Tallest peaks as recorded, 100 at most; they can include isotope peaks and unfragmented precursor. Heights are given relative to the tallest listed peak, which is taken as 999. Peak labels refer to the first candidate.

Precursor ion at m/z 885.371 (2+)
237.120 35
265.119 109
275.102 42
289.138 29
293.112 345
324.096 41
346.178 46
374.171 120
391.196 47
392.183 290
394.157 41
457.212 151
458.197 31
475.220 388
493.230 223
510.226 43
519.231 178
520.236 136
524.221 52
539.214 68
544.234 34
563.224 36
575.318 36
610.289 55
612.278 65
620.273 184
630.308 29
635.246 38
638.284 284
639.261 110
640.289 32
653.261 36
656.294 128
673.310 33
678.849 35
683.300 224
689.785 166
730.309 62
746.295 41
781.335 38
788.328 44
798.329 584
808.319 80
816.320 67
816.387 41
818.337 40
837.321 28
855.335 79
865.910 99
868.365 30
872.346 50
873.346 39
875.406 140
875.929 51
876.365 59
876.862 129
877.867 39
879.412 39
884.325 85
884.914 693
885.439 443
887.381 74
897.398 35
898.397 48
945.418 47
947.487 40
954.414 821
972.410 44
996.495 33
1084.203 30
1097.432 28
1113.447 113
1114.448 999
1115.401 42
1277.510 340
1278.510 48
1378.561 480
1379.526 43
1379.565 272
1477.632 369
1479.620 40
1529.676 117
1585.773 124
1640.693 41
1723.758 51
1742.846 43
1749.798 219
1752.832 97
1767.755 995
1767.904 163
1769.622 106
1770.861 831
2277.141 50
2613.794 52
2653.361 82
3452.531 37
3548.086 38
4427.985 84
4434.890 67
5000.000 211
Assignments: 391.196 y3 +TDR, 683.300 y5 +YE, 798.329 y6 +D, 897.398 y7 +V, 954.414 y8 +G, 1114.448 y9 +C[Carbamidomethyl], 1277.510 y10 +Y, 639.261 y10²⁺, 1378.561 y11 +T, 689.785 y11²⁺, 1477.632 y12 +V, 1640.693 y13 +Y, 293.112 b2 +EY, 392.183 b3 +V, 493.230 b4 +T, 656.294 b5 +Y, 816.320 b6 +C[Carbamidomethyl], 972.410 b8 +GV, 1097.432 y9-NH3, 730.309 y12-H2O²⁺, 275.102 b2-H2O, 374.171 b3-H2O, 475.220 b4-H2O, 638.284 b5-H2O, 855.335 b7-H2O, 265.119 a2, 788.328 a6, 876.365 precursor-H2O²⁺, 876.862 precursor-NH3²⁺, 524.221 VTYC[Carbamidomethyl] internal, 1278.510 y10 13C, 1379.565 y11 13C
Putative peptide: EYVTYC[Carbamidomethyl]GVDYETDR
Probability correct: 99%
Next best: none found
Mods: carbamidomethylation on C6 | Formula: C76H108N18O29S | Matched intensity: 49% | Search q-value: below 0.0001 | Observed mass: 1768.727 Da | Residues the ladder does not order: Y10-E11, T12-R14

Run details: The sample was taken from Adineta vaga. Recorded for this sample: material: whole animal soluble protein extract. Protease: trypsin. Instrument | timsTOF Pro.